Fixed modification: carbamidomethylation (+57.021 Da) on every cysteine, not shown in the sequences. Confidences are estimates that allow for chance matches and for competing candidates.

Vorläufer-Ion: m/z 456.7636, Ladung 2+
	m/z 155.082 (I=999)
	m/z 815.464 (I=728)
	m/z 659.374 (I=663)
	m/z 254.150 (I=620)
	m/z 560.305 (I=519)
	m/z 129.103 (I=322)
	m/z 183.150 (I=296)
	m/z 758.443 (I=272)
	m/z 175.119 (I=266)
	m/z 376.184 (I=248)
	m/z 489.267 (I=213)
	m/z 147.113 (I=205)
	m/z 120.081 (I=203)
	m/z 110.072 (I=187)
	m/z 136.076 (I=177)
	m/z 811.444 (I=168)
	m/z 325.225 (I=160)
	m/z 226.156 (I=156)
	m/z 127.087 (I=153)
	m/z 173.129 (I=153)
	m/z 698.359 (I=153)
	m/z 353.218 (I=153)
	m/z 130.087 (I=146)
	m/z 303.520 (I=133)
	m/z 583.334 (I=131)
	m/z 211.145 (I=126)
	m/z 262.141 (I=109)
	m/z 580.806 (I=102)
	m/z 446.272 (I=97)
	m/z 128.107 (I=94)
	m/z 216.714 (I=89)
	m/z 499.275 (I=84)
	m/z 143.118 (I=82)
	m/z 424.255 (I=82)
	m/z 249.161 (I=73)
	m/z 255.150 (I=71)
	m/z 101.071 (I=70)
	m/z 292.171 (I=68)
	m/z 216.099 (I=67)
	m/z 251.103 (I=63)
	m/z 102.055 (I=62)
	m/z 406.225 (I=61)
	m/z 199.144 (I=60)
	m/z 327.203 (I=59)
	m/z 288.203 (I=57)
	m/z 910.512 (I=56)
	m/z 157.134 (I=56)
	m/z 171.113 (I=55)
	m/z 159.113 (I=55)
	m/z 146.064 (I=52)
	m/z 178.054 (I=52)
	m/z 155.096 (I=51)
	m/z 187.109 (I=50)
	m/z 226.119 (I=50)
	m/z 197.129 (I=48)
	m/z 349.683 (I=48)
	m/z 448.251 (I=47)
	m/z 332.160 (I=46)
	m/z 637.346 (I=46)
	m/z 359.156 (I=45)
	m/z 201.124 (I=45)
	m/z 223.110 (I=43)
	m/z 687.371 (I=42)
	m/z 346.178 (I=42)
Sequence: PGVVALNDK
Match confidence: 99%
Molecular formula: C40H69N11O13
Calculated mass: 911.5076 Da
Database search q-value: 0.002
Termini: one end was not made by the enzyme
Ions assigned:
127.09,a2
129.10,y1-H2O
130.09,y1-NH3
143.12,internal-VA-CO
147.11,y1
155.08,b2
171.11,internal-VA
199.14,internal-VV
226.16,a3
254.15,b3
262.14,y2
325.23,a4
327.20,internal-GVVA
353.22,b4
359.16,y3-NH3
376.18,y3
424.26,b5
448.25,precursor-NH3++
489.27,y4
560.31,y5
659.37,y6
758.44,y7
815.46,y8

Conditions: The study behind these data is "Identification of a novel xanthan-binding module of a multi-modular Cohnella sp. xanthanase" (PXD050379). Species of origin: Cohnella sp. Cleaved with trypsin. Which instrument and fragmentation? Q Exactive HF and HCD.